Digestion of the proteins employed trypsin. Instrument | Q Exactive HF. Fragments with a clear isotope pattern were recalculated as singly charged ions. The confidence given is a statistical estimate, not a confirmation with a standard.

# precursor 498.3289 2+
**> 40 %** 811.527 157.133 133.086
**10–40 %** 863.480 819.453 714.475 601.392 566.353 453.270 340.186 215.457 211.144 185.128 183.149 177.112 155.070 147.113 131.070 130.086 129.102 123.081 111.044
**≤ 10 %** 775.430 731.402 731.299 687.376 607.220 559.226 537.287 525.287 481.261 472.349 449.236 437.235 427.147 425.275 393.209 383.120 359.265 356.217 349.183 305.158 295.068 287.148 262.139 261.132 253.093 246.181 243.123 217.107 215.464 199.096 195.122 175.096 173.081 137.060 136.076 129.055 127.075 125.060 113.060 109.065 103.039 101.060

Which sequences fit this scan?
AIPLEILVK (very high)

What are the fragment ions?
- 129.102: y1-H2O
- 130.086: y1-NH3
- 147.113: y1
- 157.133: a2
- 185.128: b2
- 246.181: y2
- 340.186: internal PLE
- 356.217: internal LEI
- 359.265: y3
- 453.270: internal IPLE
- 472.349: y4
- 566.353: internal PLEIL
- 601.392: y5
- 714.475: y6
- 811.527: y7

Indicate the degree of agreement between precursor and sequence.
From the calculated m/z, 498.3286, an error of +0.6 ppm follows.

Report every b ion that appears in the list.
b2.

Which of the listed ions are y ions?
y1, y2, y3, y4, y5, y6 and y7.

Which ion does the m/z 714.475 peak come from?
Identity of m/z 714.475: y6 - the last 6 residues (LEILVK), charge 1+.